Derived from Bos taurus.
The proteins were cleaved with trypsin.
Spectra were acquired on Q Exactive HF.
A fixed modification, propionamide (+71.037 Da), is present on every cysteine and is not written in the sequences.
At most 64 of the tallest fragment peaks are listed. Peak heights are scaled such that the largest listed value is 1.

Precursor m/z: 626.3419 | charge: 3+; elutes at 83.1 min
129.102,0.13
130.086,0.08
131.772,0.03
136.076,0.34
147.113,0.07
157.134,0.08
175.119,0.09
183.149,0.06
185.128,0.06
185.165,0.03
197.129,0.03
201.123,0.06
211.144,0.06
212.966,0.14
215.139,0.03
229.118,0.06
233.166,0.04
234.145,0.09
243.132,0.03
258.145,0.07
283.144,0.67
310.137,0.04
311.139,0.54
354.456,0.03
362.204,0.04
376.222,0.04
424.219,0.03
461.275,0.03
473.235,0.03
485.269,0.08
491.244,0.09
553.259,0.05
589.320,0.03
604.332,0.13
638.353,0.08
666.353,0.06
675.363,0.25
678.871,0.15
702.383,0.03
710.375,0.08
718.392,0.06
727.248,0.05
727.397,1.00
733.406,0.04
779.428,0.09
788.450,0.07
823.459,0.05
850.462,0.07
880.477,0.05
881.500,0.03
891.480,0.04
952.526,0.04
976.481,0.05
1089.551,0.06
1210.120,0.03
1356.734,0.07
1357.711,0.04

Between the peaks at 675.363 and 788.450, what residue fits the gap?
Delta = 113.087; match: leucine or isoleucine (L/I) (residue mass 113.084).

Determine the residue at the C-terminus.
K (lysine).

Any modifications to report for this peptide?
Negative.

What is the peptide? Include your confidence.
YFIPPDKDLLALEQSK, 99%

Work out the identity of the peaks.
147.113: y1 | 234.145: y2 | 362.204: y3 | 491.244: y4 | 604.332: y5 | 675.363: y6 | 788.450: y7 | 1356.734: y12 | 678.871: y12²⁺ | 727.397: y13²⁺ | 485.269: y13³⁺ | 311.139: b2 | 424.219: b3 | 976.481: b8 | 1089.551: b9 | 129.102: y1-H2O | 130.086: y1-NH3 | 473.235: y4-H2O | 718.392: y13-H2O²⁺ | 283.144: a2 | 157.134: LA-CO internal | 183.149: IP-CO internal | 185.128: LA internal | 201.123: DL-CO internal | 211.144: IP internal | 215.139: LE-CO internal | 229.118: DL internal | 243.132: LE internal | 310.137: PPD internal | 553.259: PPDKD internal | 136.076: Imm-Y